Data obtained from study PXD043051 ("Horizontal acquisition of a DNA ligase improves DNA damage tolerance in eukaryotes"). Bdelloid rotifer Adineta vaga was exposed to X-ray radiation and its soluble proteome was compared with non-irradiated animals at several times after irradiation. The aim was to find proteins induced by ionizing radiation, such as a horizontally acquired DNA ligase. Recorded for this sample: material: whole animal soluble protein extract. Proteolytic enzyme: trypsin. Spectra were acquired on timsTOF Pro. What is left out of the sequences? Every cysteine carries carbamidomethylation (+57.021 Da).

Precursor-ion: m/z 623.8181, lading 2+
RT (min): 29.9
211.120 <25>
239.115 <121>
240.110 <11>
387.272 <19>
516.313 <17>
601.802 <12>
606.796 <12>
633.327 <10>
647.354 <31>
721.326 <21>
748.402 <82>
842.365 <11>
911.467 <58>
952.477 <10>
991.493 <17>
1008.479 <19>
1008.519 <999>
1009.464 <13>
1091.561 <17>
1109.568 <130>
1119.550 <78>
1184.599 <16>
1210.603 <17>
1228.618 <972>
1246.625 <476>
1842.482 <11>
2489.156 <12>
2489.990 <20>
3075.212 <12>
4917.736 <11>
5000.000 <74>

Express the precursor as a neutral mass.
It comes to 1245.622 Da, via (m/z − 1.00728) × 2.

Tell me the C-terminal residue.
R = arginine.

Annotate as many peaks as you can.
{"a2": 211.120, "b2": 239.115, "y3": 387.272, "y4": 516.313, "y5": 647.354, "int(PYTMEV)": 721.326, "y6": 748.402, "y7": 911.467, "y8-NH3": 991.493, "y8": 1008.519, "y9-H2O": 1091.561, "y9": 1109.568, "parent": 1246.625}

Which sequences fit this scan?
#1 HTPYTMEVIR - 0.99